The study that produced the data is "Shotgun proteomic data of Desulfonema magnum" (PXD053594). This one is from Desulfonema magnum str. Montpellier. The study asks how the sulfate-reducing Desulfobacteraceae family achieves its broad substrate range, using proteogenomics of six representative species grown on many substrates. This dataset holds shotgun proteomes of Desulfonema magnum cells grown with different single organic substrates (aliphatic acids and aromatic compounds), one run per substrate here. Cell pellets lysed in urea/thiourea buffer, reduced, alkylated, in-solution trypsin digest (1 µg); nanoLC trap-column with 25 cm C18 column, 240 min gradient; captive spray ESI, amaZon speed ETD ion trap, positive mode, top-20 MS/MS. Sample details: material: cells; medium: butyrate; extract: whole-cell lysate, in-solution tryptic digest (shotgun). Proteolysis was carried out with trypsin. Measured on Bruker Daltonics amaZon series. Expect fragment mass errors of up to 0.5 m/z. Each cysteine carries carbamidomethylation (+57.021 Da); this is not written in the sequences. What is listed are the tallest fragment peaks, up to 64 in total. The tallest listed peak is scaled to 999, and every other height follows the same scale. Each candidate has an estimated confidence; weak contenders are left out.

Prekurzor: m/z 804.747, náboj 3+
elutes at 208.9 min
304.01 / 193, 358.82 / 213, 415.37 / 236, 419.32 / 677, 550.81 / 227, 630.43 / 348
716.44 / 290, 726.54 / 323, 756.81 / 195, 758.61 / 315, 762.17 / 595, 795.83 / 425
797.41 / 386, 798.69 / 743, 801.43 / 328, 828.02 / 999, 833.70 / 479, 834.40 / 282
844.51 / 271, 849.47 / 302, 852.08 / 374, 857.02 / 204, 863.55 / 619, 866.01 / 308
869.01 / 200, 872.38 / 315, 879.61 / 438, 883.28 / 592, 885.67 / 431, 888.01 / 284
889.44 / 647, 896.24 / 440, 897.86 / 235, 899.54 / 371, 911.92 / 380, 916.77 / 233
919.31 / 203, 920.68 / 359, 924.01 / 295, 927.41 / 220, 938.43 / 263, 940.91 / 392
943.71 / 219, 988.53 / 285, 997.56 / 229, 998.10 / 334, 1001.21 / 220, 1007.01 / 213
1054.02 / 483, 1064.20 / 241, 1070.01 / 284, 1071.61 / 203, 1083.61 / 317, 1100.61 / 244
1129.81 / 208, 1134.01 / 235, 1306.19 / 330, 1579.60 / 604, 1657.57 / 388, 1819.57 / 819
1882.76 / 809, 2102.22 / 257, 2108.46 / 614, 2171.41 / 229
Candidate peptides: {"GILMEATGAVTYLMAGSDVLIMR": 0.90}
Modifications: none
Theoretical neutral mass: 2411.2263 Da
Backbone bonds with an ion: 11 of 22
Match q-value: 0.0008
Protein's organism: Desulfonema magnum
Measured neutral mass: 2411.219 Da
Ions assigned:
b7++ 358.82
b4 415.37
y3 419.32
b7 716.44
b14++ 726.54
b15++ 762.17
y7 833.70
b17++ 834.40
b9 844.51
y17++ 899.54
b19++ 940.91
b10 or y9-H2O 943.71
b20-H2O++ 988.53
b20++ 997.56
b21++ 1054.02